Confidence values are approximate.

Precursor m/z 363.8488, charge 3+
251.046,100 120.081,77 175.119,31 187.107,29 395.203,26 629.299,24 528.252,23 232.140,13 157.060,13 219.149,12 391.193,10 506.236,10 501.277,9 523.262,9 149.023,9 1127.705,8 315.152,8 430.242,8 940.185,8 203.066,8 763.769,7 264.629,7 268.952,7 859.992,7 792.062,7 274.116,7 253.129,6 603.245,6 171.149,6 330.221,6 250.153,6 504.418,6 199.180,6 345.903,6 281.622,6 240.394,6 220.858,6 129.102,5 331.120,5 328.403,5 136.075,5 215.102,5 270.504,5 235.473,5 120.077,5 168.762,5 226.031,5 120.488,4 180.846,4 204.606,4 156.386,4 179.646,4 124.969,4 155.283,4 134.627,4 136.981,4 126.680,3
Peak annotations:
120.081 imm. F
175.119 y1
219.149 a2
264.629 y4^2
315.152 y5^2
391.193 y3
528.252 y4
629.299 y5
Proposed peptide: FVDVTHSER (98%)
Modifications: none | Elemental formula: C47H72N14O16 | Calculated monoisotopic mass: 1088.5251 Da | Matched intensity: 30% | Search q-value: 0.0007 | Source protein: Methyltransferase type 11 (THSYN_12185, A0A2K8UGV3) | Species: Candidatus Thiodictyon

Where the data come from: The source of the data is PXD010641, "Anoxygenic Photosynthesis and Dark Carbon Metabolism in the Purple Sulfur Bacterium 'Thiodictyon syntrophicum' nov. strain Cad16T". Species: Candidatus Thiodictyon syntrophicum str. Cad16. Cell pellets lysed in sodium deoxycholate, sonicated, digested with iST kit; nanoLC C18 column, Q Exactive DDA, label-free quantification with MaxQuant. Proteolysis was carried out with trypsin. The mass spectrometer used was Q Exactive, with HCD as the fragmentation method.